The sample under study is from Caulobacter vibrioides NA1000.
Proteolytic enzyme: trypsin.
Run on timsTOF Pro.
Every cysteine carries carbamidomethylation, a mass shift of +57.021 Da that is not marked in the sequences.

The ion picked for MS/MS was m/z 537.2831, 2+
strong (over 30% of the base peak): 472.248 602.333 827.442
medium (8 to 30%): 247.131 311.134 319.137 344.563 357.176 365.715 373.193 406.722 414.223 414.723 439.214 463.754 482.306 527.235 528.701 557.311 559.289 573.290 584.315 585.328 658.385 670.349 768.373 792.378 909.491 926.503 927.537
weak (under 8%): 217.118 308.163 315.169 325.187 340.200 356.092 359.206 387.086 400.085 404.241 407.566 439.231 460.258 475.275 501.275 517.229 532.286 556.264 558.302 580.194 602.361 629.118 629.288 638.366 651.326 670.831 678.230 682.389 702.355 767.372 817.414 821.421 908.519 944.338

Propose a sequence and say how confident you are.
AGKPFTPQVE (prob. 95%)

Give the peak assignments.
247.13: y2, 472.25: y4, 573.29: y5, 817.41: y7, 501.28: b5, 602.33: b6, 827.44: b8, 414.22: b8++, 926.50: b9, 463.75: b9++, 357.18: y3-H2O, 556.26: y5-NH3, 702.36: y6-H2O, 584.32: b6-H2O, 909.49: b9-NH3, 325.19: internal PQV

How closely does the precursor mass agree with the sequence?
The theoretical m/z is 537.2849, which gives an error of -3.4 ppm.

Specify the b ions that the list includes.
b5, b6, b8 and b9.